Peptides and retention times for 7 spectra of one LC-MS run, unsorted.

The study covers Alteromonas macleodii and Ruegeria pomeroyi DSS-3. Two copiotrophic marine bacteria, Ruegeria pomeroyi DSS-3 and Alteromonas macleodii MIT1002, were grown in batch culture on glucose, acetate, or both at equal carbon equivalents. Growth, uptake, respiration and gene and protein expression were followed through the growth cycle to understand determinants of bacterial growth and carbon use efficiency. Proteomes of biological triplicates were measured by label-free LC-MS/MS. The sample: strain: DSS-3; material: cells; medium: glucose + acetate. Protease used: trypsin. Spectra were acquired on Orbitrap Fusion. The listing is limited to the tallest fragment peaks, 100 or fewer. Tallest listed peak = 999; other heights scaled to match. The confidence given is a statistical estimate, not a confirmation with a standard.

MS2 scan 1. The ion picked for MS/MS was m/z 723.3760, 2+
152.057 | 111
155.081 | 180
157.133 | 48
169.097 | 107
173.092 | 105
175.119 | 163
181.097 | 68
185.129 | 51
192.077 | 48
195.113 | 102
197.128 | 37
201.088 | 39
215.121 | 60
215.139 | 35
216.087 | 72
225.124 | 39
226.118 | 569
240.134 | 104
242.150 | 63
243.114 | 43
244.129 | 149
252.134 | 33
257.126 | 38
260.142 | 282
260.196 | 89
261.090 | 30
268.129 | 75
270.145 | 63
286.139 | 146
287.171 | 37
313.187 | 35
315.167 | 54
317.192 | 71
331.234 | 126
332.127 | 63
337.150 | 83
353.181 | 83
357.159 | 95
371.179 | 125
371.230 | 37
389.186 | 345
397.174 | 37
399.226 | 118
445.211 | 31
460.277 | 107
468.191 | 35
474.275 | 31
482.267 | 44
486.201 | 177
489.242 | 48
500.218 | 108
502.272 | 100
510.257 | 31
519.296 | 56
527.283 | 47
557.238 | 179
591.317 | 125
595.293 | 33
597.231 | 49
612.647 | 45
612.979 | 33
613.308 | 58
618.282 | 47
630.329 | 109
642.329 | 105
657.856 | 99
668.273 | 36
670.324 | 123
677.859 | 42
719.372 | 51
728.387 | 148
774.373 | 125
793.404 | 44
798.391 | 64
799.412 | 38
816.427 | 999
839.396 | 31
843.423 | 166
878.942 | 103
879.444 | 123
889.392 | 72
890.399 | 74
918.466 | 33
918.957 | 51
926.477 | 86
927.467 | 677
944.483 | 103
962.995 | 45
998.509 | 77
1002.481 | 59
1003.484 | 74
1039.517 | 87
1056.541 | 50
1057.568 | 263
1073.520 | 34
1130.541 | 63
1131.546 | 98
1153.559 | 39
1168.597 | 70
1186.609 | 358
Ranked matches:
1) MKELQPQMEALK, confident
Peak assignments: 173.092: int(EA-CO) | 201.088: int(EA) | 226.118: int(QP) | 242.150: int(LQ) | 243.114: b2-NH3 | 260.142: b2 | 260.196: y2 | 261.090: int(ME) | 331.234: y3 | 332.127: int(MEA) | 357.159: int(PQM) | 371.179: b3-H2O | 371.230: int(KEL) | 389.186: b3 | 445.211: int(MEAL) | 460.277: y4 | 474.275: a4 | 486.201: int(PQME) | 502.272: b4 | 557.238: int(PQMEA) | 591.317: y5 | 613.308: b5-NH3 | 630.329: b5 | 657.856: y11²⁺ | 670.324: int(PQMEAL) | 719.372: y6 | 816.427: y7 | 926.477: y8-H2O | 927.467: y8-NH3 | 944.483: y8 | 1057.568: y9 | 1168.597: y10-H2O | 1186.609: y10
Apparently also in the isolation window: LAQGALDGVEGDAAR (2+, m/z 721.86): 175.119: y1 | 185.129: b2 | 313.187: b3 | 317.192: y3 | 489.242: y5 | 618.282: y6 | 774.373: y8 | 1002.481: y10 | 1073.520: y11 | 1130.541: y12
Elution time: 64.3 minutes

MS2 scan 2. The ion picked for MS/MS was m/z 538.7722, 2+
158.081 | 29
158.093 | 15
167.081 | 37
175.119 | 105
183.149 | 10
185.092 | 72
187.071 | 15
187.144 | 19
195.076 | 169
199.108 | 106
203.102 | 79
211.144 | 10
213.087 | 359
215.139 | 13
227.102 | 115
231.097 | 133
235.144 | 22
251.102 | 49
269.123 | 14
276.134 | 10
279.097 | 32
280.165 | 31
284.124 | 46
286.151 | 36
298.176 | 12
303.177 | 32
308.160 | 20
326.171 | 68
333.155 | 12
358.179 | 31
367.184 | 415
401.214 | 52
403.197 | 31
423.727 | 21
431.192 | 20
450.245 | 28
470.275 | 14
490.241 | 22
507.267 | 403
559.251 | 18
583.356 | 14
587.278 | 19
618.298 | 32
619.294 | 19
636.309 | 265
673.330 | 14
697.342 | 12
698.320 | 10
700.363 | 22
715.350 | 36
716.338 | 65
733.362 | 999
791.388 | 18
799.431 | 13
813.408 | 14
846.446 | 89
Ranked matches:
1) ETLPEGFQR, confident
Peak assignments: 158.093: y1-NH3 | 175.119: y1 | 183.149: int(LP-CO) | 187.071: int(EG) | 187.144: int(TL-CO) | 199.108: int(PE-CO) | 203.102: a2 | 211.144: int(LP) | 213.087: b2-H2O | 215.139: int(TL) | 227.102: int(PE) | 231.097: b2 | 276.134: int(FQ) | 284.124: int(PEG) | 286.151: y2-NH3 | 303.177: y2 | 326.171: b3-H2O | 333.155: int(GFQ) | 358.179: y6-H2O²⁺ | 367.184: y6²⁺ | 423.727: y7²⁺ | 431.192: int(PEGF) | 450.245: y3 | 490.241: y4-NH3 | 507.267: y4 | 559.251: int(PEGFQ) | 618.298: y5-H2O | 636.309: y5 | 715.350: y6-H2O | 716.338: y6-NH3 | 733.362: y6 | 846.446: y7
Elution time: 61.9 minutes

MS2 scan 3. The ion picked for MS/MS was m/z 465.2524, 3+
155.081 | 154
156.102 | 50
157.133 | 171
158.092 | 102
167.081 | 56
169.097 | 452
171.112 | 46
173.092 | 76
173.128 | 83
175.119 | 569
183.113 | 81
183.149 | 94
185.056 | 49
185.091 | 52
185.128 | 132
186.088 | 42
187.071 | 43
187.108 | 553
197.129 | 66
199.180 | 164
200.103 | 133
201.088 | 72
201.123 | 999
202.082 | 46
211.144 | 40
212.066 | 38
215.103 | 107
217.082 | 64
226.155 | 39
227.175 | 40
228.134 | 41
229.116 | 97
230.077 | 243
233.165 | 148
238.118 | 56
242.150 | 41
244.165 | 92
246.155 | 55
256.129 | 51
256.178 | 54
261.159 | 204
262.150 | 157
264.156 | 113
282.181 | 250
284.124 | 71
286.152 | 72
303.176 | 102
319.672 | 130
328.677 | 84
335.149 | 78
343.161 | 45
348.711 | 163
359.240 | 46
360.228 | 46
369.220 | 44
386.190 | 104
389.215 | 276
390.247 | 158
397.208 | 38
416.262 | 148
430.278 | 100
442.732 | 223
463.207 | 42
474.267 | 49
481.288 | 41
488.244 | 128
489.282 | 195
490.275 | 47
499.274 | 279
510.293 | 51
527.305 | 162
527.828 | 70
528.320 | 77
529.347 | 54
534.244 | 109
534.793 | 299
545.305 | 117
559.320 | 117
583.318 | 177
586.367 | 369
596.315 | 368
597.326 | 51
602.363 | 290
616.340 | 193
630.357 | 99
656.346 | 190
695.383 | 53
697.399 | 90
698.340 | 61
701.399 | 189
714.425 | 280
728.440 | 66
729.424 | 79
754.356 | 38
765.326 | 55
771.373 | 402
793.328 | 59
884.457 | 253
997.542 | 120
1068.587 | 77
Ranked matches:
1) DLPALIDEHKSR, confident
Peak assignments: 158.092: y1-NH3 | 175.119: y1 | 201.123: a2 | 229.116: b2 | 262.150: y2 | 264.156: y4²⁺ | 282.181: int(LPA) | 319.672: y5-H2O²⁺ | 328.677: y5²⁺ | 386.190: y6²⁺ | 389.215: y10³⁺ | 390.247: y3 | 397.208: b4 | 442.732: y7²⁺ | 499.274: y8²⁺ | 510.293: b5 | 527.305: y4 | 534.793: y9²⁺ | 583.318: y10²⁺ | 656.346: y5 | 771.373: y6 | 884.457: y7 | 997.542: y8 | 1068.587: y9
Elution time: 63.8 minutes

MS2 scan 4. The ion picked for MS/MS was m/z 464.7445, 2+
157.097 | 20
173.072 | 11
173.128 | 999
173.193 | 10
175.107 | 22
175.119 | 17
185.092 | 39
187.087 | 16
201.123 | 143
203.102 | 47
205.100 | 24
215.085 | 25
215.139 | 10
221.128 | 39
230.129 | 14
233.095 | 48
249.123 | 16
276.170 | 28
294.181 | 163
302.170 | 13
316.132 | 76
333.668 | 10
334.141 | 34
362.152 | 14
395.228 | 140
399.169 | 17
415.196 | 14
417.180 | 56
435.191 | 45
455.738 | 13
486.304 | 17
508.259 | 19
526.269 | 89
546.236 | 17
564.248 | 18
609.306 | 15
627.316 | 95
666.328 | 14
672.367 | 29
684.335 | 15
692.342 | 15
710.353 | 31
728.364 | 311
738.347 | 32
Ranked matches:
1) SLTTMTFK, confident
Peak assignments: 173.128: a2 | 175.107: int(TT-CO) | 185.092: int(TT-H2O) | 201.123: b2 | 203.102: int(TT) | 205.100: int(TM-CO) | 215.085: int(TM-H2O) | 215.139: int(LT) | 221.128: int(TF-CO) | 233.095: int(TM) | 249.123: int(TF) | 276.170: y2-H2O | 294.181: y2 | 302.170: b3 | 316.132: int(TTM-H2O) | 334.141: int(TTM) | 395.228: y3 | 435.191: int(TTMT) | 455.738: precursor-H2O²⁺ | 508.259: y4-H2O | 526.269: y4 | 609.306: y5-H2O | 627.316: y5 | 710.353: y6-H2O | 728.364: y6
Elution time: 69.5 minutes

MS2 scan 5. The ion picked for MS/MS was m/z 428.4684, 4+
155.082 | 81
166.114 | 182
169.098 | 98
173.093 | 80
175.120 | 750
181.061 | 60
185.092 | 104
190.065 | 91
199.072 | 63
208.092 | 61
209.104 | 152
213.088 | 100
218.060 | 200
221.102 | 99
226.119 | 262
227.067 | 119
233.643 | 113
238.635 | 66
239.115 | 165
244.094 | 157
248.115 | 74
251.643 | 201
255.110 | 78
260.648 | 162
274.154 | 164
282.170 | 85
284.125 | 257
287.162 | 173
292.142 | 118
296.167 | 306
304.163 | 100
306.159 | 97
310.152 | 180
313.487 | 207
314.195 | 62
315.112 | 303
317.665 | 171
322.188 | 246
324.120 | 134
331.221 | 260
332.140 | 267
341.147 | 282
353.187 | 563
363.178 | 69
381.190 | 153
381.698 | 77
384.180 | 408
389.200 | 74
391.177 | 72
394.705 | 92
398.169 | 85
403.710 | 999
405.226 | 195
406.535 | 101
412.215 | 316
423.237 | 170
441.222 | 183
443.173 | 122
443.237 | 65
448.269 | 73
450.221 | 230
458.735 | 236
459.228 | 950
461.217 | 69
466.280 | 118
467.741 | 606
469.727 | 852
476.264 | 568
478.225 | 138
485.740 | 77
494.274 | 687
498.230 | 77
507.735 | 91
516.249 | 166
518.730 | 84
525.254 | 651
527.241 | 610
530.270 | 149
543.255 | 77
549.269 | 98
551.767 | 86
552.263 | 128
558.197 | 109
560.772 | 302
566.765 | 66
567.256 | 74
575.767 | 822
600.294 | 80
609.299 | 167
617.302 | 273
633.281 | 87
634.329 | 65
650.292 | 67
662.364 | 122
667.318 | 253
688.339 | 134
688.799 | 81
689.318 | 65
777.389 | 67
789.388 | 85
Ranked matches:
1) LAHTAPADQTASSERR, confident
Peak assignments: 155.082: int(TA-H2O) | 166.114: y2²⁺ | 169.098: int(AP) | 173.093: int(TA) | 175.120: y1 | 209.104: int(AH) | 221.102: int(HT-H2O) | 238.635: b5-H2O²⁺ | 239.115: int(HT) | 244.094: int(DQ) | 274.154: y4²⁺ | 284.125: int(PAD) | 287.162: b6-H2O²⁺ | 292.142: int(AHT-H2O) | 296.167: b6²⁺ | 310.152: int(AHT) | 314.195: y2-NH3 | 317.665: y5²⁺ | 322.188: b3 | 331.221: y2 | 353.187: y6²⁺ | 381.190: int(AHTA) | 389.200: b8²⁺ | 394.705: y7-H2O²⁺ | 403.710: y7²⁺ | 405.226: b4-H2O | 406.535: y11³⁺ | 423.237: b4 | 443.237: y3-NH3 | 458.735: y8-H2O²⁺ | 459.228: y8-NH3²⁺ | 466.280: a5 | 467.741: y8²⁺ | 476.264: b5-H2O | 494.274: b5 | 516.249: y9-H2O²⁺ | 525.254: y9²⁺ | 530.270: y4-NH3 | 551.767: y10-H2O²⁺ | 552.263: y10-NH3²⁺ | 560.772: y10²⁺ | 600.294: y11-H2O²⁺ | 609.299: y11²⁺ | 617.302: y5-NH3 | 634.329: y5 | 662.364: b7 | 688.339: y6-NH3 | 777.389: b8 | 789.388: y7-NH3
Apparently also in the isolation window: C(cam)GPQDPDDRPEHER (4+, m/z 427.68): 218.060: b2 | 304.163: y2 | 315.112: b3 | 441.222: y3 | 443.173: b4 | 558.197: b5 | 667.318: y5
Elution time: 30.7 minutes

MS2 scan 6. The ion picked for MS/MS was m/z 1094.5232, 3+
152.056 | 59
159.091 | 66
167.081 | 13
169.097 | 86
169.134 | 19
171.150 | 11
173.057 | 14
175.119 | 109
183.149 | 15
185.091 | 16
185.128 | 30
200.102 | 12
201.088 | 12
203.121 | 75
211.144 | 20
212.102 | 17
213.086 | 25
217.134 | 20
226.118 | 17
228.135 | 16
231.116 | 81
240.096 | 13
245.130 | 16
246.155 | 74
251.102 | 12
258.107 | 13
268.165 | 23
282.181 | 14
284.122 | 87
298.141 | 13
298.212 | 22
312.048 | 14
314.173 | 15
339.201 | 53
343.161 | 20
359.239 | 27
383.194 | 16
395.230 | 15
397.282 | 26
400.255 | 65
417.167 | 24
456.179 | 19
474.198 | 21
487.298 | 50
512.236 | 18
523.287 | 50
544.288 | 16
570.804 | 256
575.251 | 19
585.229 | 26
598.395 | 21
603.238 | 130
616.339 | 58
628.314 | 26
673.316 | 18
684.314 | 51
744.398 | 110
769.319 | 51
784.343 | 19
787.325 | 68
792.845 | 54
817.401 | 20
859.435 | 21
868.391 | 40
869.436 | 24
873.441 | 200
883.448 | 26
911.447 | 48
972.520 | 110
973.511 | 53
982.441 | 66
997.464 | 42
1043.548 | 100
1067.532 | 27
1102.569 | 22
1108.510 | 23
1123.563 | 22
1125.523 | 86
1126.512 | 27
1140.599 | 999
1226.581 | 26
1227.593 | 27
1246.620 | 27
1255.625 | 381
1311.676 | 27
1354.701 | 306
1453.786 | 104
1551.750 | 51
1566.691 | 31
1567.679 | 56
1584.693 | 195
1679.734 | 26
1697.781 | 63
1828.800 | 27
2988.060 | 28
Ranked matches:
1) WTEGEPSPLQTEDGGIMVVDPAVEQEQIAR, confident
Peak assignments: 159.091: immonium W | 167.081: int(PS-H2O) | 169.097: int(PA) | 173.057: int(DG) | 175.119: y1 | 183.149: int(PL-CO) | 185.091: int(PS) | 185.128: int(IA) | 203.121: int(MV-CO) | 211.144: int(PL) | 213.086: int(DP) | 228.135: int(GGI) | 231.116: int(MV) | 240.096: int(EQ-H2O) | 245.130: int(IM) | 246.155: y2 | 258.107: int(EQ) | 268.165: int(PAV) | 284.122: int(GEP) | 314.173: int(VVD) | 339.201: int(PLQ) | 343.161: int(DGGI) | 359.239: y3 | 383.194: int(VDPA) | 395.230: int(PSPL) | 474.198: b4 | 487.298: y4 | 523.287: int(PSPLQ) | 570.804: y10²⁺ | 585.229: b5-H2O | 603.238: b5 | 616.339: y5 | 628.314: y11²⁺ | 744.398: y6 | 769.319: b7-H2O | 787.325: b7 | 869.436: y16-NH3²⁺ | 873.441: y7 | 972.520: y8 | 997.464: b9 | 1043.548: y9 | 1108.510: b10-NH3 | 1123.563: y10-NH3 | 1125.523: b10 | 1140.599: y10 | 1226.581: b11 | 1227.593: b11 13C | 1255.625: y11 | 1354.701: y12 | 1453.786: y13 | 1566.691: b15-H2O | 1584.693: b15 | 1679.734: b16-H2O | 1697.781: b16 | 1828.800: b17
Elution time: 111.8 minutes

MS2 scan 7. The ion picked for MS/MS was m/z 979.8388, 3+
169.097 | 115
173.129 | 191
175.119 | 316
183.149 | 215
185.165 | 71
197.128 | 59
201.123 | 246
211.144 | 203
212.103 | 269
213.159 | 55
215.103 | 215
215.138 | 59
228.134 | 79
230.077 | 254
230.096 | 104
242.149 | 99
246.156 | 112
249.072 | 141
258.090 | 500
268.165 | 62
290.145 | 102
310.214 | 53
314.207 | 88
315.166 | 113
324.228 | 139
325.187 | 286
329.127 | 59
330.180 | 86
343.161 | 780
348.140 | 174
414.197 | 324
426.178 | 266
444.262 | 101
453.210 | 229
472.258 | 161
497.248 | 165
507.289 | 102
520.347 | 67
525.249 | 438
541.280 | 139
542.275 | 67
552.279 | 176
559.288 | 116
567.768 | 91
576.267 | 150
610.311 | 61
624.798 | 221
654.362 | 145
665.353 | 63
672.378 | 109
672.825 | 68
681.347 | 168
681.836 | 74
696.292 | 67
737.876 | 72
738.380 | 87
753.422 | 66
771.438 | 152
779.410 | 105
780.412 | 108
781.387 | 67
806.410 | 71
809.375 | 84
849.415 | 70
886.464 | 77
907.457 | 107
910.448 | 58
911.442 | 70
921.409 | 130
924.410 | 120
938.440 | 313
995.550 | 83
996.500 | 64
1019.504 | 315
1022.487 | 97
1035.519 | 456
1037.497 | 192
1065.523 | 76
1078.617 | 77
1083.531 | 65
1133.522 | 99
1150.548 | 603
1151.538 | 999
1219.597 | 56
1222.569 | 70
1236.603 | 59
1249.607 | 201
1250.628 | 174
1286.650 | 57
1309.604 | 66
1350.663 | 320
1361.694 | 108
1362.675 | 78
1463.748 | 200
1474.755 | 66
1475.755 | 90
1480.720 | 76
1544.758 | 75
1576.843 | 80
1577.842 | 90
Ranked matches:
1) GSAHLDDLDLNPLLITVDGAQNIVYDR, confident
Peak assignments: 175.119: y1 | 290.145: y2 | 314.207: int(ITV) | 324.228: int(PLL) | 325.187: int(LNP) | 453.210: y3 | 552.279: y4 | 567.768: b11-NH3²⁺ | 576.267: b11²⁺ | 624.798: b12²⁺ | 665.353: y5 | 672.825: b13-NH3²⁺ | 681.347: b13²⁺ | 696.292: b7 | 737.876: b14²⁺ | 738.380: b14²⁺ 13C | 779.410: y6 | 780.412: y14-NH3²⁺ | 781.387: a8 | 809.375: b8 | 907.457: y7 | 924.410: b9 | 1035.519: y9 | 1037.497: b10 | 1133.522: b11-H2O | 1150.548: y10 | 1151.538: b11 | 1249.607: y11 | 1350.663: y12 | 1361.694: b13 | 1463.748: y13 | 1474.755: b14 | 1475.755: b14 13C | 1576.843: y14 | 1577.842: y14 13C
Apparently also in the isolation window: NDLAPC(cam)PAVPNLFSIVDD (2+, m/z 978.97): 230.077: b2 | 249.072: y2 | 343.161: b3 | 348.140: y3 | 414.197: b4 | 938.440: b9 | 1019.504: y9
Elution time: 136.8 minutes